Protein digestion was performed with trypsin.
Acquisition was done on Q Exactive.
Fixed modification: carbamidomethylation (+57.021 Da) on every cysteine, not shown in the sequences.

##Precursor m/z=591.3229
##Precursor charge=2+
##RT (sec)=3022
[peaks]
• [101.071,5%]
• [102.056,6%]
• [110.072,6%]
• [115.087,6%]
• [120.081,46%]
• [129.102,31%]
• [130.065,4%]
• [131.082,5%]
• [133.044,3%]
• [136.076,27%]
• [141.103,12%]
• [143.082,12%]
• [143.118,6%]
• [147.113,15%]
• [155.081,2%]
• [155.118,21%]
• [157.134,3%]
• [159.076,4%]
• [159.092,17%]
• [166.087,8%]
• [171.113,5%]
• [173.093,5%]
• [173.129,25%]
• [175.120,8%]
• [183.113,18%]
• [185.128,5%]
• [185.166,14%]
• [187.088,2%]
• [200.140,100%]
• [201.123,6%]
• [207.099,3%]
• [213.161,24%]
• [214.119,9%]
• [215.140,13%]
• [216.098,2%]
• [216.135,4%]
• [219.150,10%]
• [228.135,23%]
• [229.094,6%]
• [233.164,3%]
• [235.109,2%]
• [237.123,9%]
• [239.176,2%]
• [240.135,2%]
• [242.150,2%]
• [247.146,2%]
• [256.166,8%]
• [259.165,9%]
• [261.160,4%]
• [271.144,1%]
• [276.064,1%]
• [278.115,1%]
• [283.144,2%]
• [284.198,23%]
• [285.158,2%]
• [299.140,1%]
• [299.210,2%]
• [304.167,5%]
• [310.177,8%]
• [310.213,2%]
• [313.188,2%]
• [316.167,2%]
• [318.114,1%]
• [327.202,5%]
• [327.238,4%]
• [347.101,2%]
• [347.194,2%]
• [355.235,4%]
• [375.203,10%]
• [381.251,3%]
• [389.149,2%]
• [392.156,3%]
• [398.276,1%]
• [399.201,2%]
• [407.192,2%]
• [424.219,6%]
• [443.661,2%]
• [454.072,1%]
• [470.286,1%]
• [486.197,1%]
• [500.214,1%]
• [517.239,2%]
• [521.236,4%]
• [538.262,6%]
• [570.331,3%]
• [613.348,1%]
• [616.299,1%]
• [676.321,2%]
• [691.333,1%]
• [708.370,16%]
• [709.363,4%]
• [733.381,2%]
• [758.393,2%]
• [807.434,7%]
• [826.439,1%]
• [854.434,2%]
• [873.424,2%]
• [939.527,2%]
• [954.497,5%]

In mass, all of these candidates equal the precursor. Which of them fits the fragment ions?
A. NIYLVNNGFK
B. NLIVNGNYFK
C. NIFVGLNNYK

Option C.

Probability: 0.99
Labelled peaks: immonium F (120.081); y1-H2O (129.102); immonium Y (136.076); y1 (147.113); a2 (200.140); b2 (228.135); int GLN (285.158); int FVG (304.167); y2 (310.177); b3 (375.203); int NNY (392.156); int GLNN (399.201); y3-NH3 (407.192); y3 (424.219); y4-NH3 (521.236); y4 (538.262); y6-NH3 (691.333); y6 (708.370); y7 (807.434); y8 (954.497)